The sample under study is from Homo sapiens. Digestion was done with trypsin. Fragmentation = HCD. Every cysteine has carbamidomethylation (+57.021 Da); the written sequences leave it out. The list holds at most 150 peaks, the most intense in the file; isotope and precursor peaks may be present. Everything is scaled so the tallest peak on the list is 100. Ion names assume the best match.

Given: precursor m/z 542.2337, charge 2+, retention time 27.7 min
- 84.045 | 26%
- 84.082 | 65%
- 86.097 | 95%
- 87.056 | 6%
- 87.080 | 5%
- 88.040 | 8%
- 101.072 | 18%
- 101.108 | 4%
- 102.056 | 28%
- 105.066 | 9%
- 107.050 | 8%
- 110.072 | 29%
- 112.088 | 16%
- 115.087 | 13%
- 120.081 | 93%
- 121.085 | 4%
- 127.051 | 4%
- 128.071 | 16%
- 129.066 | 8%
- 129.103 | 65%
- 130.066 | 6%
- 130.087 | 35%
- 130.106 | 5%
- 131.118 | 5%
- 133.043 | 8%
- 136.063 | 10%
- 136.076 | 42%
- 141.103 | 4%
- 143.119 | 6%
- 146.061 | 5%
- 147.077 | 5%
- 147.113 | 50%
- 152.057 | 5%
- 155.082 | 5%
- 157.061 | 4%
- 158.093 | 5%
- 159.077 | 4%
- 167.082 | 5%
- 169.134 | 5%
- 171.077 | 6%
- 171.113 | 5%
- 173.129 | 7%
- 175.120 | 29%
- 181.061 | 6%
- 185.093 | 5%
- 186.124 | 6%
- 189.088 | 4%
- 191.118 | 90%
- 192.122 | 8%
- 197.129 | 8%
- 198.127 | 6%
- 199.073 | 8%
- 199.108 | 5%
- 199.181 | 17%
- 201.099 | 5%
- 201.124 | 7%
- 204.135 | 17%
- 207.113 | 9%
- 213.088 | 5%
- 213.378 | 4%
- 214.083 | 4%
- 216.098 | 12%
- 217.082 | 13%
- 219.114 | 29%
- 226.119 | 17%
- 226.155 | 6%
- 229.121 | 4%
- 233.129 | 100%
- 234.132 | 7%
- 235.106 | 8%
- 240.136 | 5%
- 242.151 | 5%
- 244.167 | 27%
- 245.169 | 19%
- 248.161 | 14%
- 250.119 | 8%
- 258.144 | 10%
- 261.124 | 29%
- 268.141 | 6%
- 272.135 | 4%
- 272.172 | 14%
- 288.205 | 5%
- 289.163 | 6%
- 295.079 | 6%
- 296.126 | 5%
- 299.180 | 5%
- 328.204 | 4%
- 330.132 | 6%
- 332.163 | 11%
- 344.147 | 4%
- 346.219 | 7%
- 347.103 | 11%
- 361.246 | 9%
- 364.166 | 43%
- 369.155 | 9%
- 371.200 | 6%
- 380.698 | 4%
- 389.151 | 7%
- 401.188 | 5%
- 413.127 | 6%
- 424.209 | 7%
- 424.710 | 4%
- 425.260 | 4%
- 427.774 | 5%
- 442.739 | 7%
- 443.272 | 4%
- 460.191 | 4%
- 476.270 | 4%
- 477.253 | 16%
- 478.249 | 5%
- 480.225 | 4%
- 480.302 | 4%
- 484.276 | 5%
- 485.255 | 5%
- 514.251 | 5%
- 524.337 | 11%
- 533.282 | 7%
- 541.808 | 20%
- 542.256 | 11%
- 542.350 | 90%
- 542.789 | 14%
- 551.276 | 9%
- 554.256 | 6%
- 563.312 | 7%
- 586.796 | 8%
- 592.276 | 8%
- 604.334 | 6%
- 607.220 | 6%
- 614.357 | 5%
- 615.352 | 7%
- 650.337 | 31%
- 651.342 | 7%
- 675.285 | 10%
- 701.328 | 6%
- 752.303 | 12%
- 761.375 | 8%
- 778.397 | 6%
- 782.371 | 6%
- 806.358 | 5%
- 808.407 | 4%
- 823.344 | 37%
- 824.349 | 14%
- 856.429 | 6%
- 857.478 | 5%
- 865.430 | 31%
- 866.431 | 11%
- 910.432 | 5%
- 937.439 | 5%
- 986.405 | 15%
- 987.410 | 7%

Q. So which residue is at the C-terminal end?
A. K, lysine.

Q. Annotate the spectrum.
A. 147.113 = y1, 204.135 = y2, 364.166 = y3, 477.253 = y4, 592.276 = y5, 752.303 = y6, 823.344 = y7, 986.405 = y8, 261.124 = b2, 332.163 = b3, 607.220 = b5, 129.103 = y1-H2O, 130.087 = y1-NH3, 186.124 = y2-H2O, 233.129 = a2, 347.103 = internal ACD, 389.151 = internal CDI, 460.191 = internal ACDI, 84.082 = K-NH3 immonium, 86.097 = L/I immonium, 88.040 = D immonium, 101.108 = K immonium, 133.043 = C(cam) immonium, 136.076 = Y immonium, 130.106 = y1-H2O+i, 234.132 = a2+i, 824.349 = y7+i, 987.410 = y8+i

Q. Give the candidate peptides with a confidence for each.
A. PYACDICGK, probability 98%

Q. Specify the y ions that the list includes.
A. y1, y2, y3, y4, y5, y6, y7 and y8.

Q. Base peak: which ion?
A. The signal at m/z 233.129 is annotated a2: the first 2 residues (PY), charge 1+, minus CO.

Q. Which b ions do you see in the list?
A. b2, b3 and b5.

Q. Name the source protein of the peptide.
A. Zinc finger protein ubi-d4 (DPF2, Q92785), residues 208 to 216.